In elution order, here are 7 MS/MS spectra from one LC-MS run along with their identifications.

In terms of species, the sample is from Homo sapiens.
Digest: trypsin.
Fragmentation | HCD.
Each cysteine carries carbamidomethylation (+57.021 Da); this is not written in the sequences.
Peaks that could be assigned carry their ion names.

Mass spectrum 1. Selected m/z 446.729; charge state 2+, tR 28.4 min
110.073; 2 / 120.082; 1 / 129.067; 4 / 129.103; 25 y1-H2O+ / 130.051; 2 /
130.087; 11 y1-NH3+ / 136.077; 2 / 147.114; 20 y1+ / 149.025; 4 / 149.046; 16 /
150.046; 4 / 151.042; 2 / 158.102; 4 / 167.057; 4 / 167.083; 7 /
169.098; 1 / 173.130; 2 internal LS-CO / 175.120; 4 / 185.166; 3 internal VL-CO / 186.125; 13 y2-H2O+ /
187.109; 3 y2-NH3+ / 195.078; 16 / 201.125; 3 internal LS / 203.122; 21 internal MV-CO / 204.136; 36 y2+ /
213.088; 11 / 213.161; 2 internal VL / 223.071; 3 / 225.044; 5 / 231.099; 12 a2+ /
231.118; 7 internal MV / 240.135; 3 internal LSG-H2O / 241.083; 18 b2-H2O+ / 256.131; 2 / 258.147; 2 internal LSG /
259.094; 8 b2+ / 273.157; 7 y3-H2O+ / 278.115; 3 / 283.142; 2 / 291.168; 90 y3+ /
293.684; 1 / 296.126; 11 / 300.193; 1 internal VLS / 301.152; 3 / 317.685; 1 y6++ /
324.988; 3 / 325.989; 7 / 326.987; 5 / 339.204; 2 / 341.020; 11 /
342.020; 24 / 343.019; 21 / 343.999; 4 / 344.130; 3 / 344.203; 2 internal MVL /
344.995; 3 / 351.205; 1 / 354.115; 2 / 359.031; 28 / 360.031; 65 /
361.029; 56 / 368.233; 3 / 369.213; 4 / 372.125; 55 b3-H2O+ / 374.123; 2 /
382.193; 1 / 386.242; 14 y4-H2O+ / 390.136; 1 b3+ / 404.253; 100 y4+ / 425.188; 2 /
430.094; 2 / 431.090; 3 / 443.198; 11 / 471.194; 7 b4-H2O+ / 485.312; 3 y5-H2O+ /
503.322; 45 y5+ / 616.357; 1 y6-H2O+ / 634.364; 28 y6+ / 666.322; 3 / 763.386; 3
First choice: EEMVLSGK 99%

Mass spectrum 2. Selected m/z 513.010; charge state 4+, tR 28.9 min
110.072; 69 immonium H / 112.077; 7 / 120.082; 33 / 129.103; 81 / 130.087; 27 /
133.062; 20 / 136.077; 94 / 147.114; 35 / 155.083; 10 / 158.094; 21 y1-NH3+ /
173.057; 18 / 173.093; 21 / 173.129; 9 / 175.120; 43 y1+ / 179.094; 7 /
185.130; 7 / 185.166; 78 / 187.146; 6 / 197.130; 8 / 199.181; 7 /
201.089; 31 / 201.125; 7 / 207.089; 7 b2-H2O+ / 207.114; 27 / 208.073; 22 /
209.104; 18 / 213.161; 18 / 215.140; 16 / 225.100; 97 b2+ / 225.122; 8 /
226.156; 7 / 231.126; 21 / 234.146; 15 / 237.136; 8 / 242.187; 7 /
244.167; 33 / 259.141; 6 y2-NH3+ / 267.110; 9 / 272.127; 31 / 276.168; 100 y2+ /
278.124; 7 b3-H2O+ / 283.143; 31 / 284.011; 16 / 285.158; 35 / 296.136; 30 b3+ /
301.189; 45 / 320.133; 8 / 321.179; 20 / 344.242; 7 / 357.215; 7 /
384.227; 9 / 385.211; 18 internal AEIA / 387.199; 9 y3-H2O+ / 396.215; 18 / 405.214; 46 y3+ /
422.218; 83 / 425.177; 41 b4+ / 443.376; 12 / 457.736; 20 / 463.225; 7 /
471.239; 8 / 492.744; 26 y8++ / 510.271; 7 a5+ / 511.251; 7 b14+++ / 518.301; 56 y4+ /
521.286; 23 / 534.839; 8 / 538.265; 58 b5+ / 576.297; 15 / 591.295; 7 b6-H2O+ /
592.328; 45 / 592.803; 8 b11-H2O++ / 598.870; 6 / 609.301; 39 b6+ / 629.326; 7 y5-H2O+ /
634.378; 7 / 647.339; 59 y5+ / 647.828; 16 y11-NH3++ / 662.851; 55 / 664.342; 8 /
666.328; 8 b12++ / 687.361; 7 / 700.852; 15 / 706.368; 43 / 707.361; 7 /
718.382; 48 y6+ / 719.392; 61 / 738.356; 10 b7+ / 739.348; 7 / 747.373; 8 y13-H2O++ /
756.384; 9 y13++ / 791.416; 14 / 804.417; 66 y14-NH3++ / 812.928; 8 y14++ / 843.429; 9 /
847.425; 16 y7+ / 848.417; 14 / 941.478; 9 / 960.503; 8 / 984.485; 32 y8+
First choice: SHAEIAEQAKHEAEIETR 99%

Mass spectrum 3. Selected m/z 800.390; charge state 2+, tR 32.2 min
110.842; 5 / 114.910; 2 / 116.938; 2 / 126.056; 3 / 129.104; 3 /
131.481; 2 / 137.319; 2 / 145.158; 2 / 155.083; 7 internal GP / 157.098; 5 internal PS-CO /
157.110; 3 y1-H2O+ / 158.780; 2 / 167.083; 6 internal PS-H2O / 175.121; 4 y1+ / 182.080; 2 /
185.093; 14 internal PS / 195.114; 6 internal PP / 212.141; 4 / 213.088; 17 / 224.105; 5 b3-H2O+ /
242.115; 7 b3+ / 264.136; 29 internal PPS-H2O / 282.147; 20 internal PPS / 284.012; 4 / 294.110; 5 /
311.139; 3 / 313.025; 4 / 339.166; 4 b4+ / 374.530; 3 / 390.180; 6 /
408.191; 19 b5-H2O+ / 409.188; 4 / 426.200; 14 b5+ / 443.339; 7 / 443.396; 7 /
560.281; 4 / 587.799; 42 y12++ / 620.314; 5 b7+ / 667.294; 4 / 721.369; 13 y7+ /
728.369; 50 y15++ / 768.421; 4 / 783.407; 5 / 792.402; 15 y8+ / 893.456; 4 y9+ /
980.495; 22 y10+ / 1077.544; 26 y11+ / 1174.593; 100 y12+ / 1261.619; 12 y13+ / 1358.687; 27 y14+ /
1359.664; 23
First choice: SGPPSPPSTATSFGGPR 90%

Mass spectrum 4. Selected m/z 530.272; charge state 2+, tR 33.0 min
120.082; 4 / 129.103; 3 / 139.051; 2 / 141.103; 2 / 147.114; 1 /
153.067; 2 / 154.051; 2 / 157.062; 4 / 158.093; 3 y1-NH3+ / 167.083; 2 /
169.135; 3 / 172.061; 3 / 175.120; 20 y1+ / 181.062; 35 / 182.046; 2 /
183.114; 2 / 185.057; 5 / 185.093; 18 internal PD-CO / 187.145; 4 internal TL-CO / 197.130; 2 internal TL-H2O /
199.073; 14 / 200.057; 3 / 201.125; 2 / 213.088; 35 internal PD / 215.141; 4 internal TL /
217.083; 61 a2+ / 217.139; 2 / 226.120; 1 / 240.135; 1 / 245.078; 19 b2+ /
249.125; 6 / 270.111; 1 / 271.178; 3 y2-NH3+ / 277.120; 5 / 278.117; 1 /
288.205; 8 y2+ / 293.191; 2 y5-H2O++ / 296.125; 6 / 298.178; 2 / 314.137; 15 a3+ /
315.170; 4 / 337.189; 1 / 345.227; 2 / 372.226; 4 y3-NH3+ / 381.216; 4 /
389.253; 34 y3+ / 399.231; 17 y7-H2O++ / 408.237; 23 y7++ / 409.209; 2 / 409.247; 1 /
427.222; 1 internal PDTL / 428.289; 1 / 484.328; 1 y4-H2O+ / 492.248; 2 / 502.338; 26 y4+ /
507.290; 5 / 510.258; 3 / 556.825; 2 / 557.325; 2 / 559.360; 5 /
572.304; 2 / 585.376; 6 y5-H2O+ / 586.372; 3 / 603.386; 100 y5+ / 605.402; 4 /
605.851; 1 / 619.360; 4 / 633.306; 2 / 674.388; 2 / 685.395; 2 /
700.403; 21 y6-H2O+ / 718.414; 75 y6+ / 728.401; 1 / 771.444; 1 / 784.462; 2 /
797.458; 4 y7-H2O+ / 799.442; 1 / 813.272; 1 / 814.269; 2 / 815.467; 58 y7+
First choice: DEPDTLTLR 99%

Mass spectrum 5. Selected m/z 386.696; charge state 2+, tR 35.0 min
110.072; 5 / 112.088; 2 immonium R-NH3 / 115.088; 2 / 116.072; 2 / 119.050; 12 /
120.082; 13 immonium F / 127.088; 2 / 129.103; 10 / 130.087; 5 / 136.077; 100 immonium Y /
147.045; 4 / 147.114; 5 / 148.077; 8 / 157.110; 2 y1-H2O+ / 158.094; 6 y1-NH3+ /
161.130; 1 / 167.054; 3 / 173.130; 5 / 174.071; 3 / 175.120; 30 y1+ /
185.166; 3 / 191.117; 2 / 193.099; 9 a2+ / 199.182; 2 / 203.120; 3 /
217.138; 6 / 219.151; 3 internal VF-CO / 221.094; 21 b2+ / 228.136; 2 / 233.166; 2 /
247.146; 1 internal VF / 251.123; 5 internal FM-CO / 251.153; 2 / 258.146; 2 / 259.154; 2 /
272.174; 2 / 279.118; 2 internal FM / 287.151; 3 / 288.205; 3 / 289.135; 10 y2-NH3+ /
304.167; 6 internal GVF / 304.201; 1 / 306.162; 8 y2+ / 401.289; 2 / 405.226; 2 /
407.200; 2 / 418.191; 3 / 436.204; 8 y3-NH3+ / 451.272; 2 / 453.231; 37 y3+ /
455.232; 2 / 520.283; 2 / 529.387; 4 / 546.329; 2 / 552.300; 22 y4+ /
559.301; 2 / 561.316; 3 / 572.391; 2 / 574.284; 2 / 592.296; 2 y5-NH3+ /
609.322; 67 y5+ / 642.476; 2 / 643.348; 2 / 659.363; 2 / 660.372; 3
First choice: YGVFMR 99%

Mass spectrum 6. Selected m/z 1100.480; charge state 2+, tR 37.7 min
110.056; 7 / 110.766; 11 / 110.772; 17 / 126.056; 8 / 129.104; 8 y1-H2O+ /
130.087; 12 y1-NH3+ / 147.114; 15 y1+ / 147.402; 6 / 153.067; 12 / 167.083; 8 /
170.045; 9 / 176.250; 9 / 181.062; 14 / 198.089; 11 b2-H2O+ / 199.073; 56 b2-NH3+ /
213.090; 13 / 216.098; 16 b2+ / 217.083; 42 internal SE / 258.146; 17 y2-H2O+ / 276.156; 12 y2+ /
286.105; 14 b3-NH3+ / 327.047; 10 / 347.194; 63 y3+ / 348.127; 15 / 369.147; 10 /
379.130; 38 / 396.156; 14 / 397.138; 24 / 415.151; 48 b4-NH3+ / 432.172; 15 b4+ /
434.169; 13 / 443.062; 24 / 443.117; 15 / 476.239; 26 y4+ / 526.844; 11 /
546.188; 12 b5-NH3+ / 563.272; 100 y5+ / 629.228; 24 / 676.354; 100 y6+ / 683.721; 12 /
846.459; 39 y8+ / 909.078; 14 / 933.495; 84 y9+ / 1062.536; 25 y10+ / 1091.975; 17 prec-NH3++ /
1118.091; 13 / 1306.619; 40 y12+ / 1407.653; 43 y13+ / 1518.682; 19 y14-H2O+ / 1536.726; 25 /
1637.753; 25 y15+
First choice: QSSEMTETDEESGILSEAEK 99%

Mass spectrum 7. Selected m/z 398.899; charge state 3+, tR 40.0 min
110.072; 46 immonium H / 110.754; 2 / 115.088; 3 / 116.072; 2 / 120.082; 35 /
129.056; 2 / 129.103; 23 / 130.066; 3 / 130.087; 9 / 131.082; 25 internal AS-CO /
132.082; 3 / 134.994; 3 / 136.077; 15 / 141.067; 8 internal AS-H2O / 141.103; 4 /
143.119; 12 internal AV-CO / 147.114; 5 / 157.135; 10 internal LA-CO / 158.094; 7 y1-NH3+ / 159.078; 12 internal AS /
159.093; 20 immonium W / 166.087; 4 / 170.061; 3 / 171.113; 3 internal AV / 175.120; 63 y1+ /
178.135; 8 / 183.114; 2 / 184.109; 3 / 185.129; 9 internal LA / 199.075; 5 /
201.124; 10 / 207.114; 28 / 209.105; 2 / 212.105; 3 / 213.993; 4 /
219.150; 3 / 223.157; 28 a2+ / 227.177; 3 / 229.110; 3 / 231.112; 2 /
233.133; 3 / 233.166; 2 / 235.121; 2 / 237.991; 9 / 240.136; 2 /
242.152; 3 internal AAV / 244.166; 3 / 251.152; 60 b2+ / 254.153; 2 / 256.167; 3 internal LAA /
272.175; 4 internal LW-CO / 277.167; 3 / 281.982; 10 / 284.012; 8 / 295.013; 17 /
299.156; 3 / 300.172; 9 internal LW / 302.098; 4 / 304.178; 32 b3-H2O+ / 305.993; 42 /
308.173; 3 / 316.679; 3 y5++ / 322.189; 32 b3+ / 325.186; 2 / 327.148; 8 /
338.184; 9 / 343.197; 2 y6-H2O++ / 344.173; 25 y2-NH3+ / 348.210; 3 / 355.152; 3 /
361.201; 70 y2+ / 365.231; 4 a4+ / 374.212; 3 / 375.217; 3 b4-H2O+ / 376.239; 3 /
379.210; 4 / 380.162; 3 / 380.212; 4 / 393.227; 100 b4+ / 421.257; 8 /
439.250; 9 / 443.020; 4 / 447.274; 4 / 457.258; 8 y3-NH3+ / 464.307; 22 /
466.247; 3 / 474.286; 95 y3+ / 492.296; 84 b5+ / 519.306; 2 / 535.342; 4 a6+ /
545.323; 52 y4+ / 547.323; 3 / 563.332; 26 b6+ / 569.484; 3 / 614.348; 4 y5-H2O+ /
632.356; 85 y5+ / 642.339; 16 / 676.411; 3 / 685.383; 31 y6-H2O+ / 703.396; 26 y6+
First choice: HLAAVASALWR 99%